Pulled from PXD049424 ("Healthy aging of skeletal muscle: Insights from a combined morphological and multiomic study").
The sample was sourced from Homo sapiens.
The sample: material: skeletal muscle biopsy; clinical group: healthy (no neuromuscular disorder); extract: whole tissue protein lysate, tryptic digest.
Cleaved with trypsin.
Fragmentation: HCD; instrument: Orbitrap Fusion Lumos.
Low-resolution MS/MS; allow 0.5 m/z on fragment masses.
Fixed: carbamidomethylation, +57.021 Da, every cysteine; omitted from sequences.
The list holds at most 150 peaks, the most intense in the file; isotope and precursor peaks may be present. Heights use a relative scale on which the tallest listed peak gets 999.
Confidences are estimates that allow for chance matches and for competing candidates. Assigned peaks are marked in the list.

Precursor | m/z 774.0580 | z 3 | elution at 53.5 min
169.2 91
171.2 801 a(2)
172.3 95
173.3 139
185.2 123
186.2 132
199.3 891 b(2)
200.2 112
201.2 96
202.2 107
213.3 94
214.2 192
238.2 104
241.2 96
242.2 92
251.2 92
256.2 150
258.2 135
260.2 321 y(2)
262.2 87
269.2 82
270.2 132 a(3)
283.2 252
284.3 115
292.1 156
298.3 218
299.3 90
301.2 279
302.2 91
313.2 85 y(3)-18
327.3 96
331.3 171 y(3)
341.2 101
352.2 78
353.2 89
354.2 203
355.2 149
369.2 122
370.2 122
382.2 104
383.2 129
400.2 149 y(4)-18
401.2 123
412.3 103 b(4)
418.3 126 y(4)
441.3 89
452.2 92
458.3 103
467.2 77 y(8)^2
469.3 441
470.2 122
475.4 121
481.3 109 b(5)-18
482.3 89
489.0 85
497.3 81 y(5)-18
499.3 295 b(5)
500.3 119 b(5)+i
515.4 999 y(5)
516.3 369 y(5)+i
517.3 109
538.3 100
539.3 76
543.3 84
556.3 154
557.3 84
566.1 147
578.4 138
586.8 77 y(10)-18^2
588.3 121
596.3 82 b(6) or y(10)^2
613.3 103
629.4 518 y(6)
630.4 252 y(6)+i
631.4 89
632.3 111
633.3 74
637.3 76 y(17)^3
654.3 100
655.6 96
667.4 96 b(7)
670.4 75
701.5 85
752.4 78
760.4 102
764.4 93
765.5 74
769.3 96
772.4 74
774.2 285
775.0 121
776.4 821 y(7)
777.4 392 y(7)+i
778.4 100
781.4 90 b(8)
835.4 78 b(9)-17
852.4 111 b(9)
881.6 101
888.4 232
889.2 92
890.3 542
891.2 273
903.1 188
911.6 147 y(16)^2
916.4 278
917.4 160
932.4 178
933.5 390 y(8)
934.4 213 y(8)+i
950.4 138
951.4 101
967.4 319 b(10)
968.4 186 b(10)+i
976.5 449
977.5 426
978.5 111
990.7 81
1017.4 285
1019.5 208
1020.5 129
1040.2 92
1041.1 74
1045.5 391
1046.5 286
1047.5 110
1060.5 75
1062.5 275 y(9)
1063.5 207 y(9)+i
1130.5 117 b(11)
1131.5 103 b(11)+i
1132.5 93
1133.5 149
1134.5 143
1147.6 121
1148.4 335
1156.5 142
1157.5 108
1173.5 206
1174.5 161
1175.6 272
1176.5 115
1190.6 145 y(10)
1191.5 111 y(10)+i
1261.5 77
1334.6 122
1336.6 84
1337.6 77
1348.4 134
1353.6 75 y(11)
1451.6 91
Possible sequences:
  VVVNSPANADYQER[+0.9840]FNPSALK (0.90)
PTMs: citrullination on R14
Monoisotopic mass: 2319.1495 Da
Intensity explained: 38%
Cleavages seen: 16 of 20
Source protein: Isoform 2 of LIM domain-binding protein 3 (LDB3, O75112-2)